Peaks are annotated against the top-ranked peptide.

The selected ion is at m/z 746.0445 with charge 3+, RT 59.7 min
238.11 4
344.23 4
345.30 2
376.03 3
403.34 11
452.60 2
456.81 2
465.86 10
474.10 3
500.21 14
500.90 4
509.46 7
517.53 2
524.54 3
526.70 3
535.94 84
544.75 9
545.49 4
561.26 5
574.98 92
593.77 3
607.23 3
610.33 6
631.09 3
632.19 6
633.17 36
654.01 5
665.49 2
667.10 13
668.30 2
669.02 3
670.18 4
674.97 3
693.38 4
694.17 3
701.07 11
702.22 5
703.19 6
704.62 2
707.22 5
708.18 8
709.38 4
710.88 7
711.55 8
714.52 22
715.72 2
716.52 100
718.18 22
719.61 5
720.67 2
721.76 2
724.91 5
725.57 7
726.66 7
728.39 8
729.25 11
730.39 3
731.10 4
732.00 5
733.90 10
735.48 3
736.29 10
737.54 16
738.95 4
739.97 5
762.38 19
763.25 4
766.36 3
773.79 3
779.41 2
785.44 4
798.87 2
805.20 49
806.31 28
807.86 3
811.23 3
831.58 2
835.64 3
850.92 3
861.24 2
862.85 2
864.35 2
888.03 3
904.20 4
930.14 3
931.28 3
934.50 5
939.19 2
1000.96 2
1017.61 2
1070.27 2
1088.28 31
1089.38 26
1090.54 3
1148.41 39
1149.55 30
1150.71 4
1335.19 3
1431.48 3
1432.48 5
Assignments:
y(5): 474.10
y(6) +S: 561.26
y(7) +F: 708.18
y(8) +P: 805.20
y(8)^2+: 403.34
y(9) +V: 904.20
y(11) +PF: 1148.41
y(11)^2+: 574.98
y(12)^2+ +A: 610.33
y(15)^2+ +PAS: 737.54
b(4): 633.17
b(5) +E: 762.38
b(7)^2+ +PA: 465.86
b(9) +SA: 1088.28
b(9)^2+: 544.75
b(11)^2+ +PF: 667.10
b(12) +V: 1431.48
b(12)^2+: 716.52
y(15)-NH3^2+ or y(15)-H2O^2+: 729.25
b(5) isotope: 763.25
y(8) isotope: 806.31
b(9) isotope: 1089.38
y(11) isotope: 1149.55
Interpretation: [TMT6plex]-QSTSEPASAPFVPFSGGGQR (very high, 99%)
Modifications: a TMT 6/10/11-plex tag on the N-terminus
Molecular formula: C95[13C]4H151N26[15N]O32
Monoisotopic mass: 2235.1123 Da
Precursor error: -0.3 ppm
Cleavages seen: 10 of 19
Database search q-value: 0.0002
Species: Mus musculus
Precursor neutral mass: 2235.112 Da
Residues the ladder does not order: Q1-S4, P6-A7, P10-F11, G16-R20

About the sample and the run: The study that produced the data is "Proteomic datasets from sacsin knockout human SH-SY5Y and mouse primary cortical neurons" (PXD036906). Taxon: Mus musculus. Peptides were generated by digestion with trypsin. Method used for fragmentation: CID. MS2 resolution: low (0.5 m/z tolerance).